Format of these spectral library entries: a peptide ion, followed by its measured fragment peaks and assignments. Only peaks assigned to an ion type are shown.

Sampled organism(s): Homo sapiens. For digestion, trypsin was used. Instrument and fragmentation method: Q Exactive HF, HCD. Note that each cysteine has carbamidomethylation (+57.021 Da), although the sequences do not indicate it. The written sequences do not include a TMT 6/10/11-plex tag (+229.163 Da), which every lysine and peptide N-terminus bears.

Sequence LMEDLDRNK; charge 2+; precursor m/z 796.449
230.170 | 100 (intact tag),
315.259 | 20 (a1),
343.254 | 26 (b1),
376.276 | 10 (y1),
437.769 | 10 (y5^2+),
474.295 | 11 (b2),
490.319 | 13 (y2),
603.337 | 10 (b3),
629.393 | 14 (y3-NH3),
646.420 | 34 (y3),
718.364 | 32 (b4),
744.420 | 6 (y4-NH3),
787.935 | 15 (precursor-NH3^2+),
831.449 | 5 (b5),
857.503 | 7 (y5-NH3),
874.531 | 24 (y5),
946.476 | 21 (b6),
989.558 | 6 (y6),
1249.641 | 12 (y8)
ID confidence: high